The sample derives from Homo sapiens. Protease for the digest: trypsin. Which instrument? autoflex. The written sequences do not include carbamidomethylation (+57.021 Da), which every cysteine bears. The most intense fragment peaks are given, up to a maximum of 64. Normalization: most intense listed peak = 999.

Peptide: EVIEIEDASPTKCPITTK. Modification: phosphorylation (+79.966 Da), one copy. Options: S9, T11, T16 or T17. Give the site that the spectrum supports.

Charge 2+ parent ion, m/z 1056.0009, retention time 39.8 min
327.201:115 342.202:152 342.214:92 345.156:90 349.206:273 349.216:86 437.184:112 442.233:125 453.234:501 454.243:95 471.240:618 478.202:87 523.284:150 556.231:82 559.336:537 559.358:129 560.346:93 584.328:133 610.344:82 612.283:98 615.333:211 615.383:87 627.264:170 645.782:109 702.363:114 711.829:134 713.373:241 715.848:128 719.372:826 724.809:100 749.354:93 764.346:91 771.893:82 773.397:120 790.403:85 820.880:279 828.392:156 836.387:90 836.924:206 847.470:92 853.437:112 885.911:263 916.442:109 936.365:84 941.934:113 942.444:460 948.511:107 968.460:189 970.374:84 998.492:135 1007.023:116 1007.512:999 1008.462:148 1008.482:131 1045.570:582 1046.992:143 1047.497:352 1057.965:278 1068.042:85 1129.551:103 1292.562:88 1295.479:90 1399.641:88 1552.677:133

The modification sits at S9, so the peptide is EVIEIEDAS(ph)PTKCPITTK. A modification at S9 accounts for y9++ at 523.284, y8 at 948.511 and y9 at 1045.570, whereas one at T11 does not. Ion evidence (y5 at 559.336, y6 at 719.372 and y9 at 1045.570) fits S9, not T16. On the basis of y5 at 559.336, y6 at 719.372 and y9 at 1045.570, the site that fits is S9, not T17.

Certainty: very strong
Annotation:
- y3, 349.206
- y5, 559.336
- y6, 719.372
- y7, 847.470
- y8, 948.511
- y9, 1045.570
- y9++, 523.284
- y13++, 764.346
- y14++, 820.880
- y16++, 941.934
- b3, 342.202
- b4, 471.240
- b5, 584.328
- b6, 713.373
- b7, 828.392
- b13, 1552.677
- y6-NH3, 702.363
- y14-H3PO4++, 771.893
- b4-H2O, 453.234
- b9-H3PO4, 968.460
- precursor-H3PO4++, 1007.023
- precursor-H2O++, 1046.992
- precursor-NH3++, 1047.497
- int(PTK), 327.201